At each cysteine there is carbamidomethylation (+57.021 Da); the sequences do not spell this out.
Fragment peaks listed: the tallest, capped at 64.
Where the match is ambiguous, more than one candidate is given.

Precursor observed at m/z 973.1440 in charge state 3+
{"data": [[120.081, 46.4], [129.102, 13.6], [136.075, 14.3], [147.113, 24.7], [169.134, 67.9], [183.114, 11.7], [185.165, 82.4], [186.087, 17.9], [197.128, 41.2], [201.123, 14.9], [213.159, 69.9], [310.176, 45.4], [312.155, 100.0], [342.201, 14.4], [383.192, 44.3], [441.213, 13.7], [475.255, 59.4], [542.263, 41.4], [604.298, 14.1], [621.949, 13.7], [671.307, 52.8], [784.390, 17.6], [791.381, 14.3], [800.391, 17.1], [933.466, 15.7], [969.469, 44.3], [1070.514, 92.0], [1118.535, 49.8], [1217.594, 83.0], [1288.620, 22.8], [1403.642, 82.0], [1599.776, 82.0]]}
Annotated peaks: {"147.113": "y1 +K", "310.176": "y2 +Y", "441.213": "y3 +M", "542.263": "y4 +T", "671.307": "y5 +E", "784.390": "y6 +L", "969.469": "y8 +NA", "1070.514": "y9 +T", "1288.620": "y11 +AF", "1403.642": "y12 +D", "1599.776": "y14 +PV", "800.391": "y14^2", "213.159": "b2 +IV", "475.255": "b4 +FD", "933.466": "b8", "1118.535": "b10 +GQ", "1217.594": "b11 +V", "129.102": "y1-H2O", "791.381": "y14-H2O^2", "185.165": "a2", "169.134": "internal PV-CO", "183.114": "internal VT-H2O", "186.087": "internal GQ", "197.128": "internal PV", "201.123": "internal VT", "312.155": "internal PVD", "383.192": "internal PVDA", "120.081": "immonium F", "136.075": "immonium Y"}
Ranked matches:
- IVFDIETDGQVTPVDAFTNALETMYK | very strong, 99%
PTMs: none; Elemental formula: C131H201N29O44S; Precursor error: -0.0 ppm; Explained intensity: 97%; Bonds covered: 16 of 25; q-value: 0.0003; Observed mass: 2916.410 Da

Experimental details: Experimental condition: organism: microbial mat metagenome (Epsilon- and Gammaproteobacteria); material: filamentous microbial biofilm; setting: shallow-water marine gas vent, about 3 m depth; extract: total protein, Laemmli buffer and urea, in-gel trypsin digest; method: label-free nanoLC-MS/MS, C18, Q Exactive HF, data-dependent acquisition. The protease used was trypsin.